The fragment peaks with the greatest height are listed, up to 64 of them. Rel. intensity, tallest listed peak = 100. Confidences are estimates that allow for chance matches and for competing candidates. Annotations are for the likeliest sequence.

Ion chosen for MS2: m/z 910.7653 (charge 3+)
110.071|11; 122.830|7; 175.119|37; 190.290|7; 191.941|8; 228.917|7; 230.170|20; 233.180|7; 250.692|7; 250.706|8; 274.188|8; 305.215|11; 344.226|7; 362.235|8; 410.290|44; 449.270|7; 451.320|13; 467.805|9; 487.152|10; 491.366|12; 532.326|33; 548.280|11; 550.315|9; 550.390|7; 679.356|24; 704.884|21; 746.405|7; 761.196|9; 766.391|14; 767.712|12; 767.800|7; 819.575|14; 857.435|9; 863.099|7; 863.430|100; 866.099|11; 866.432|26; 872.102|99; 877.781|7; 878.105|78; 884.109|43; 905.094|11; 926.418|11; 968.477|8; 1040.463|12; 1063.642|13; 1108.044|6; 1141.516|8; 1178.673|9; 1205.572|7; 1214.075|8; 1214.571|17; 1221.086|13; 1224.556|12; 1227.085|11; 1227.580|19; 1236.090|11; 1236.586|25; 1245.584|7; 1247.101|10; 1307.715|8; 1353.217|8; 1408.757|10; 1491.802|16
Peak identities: y1 175.119, y2 274.188, y4 819.575, y4^2 410.290, y5^2 467.805, y6 1063.642, y6^2 532.326, y7 1178.673, y8 1307.715, y9 1408.757, y9^2 704.884, b1 362.235, b2 449.270, b3 550.315, b4 679.356, b5 766.391, b6 926.418, b7 1040.463, b8 1141.516, y10-98 1491.802, y10-98^2 746.405, b9-98 1224.556, precursor-98^3 878.105, precursor-17^3 905.094, intact tag 305.215
Proposed sequence: [+304.2071]-GSTESC[+57.0215]NTT[+79.9663]TEDEDLK[+304.2071]VR - firm, 98%
Modifications: a TMTpro tag on the N-terminus, carbamidomethylation on C6, phosphorylation on T9 and a TMTpro tag on K16 | Molecular formula: C95[13C]14H183N26[15N]4O46PS | Monoisotopic mass: 2729.2712 Da | Bond coverage: 16 of 17 | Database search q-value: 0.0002 | Protein: Calcium/calmodulin-dependent protein kinase type II subunit gamma (Camk2g, Q923T9) | Protein positions: 380-397 | Species: Mus musculus | Measured neutral mass: 2729.274 Da

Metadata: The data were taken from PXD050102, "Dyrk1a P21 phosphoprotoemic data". Biological source: Mus musculus. Conditions of this sample: material: whole brain; time: postnatal day 21; extract: phosphopeptide immunoaffinity enrichment. The proteins underwent trypsin digestion. Instrument: Orbitrap Fusion (fragmentation by HCD).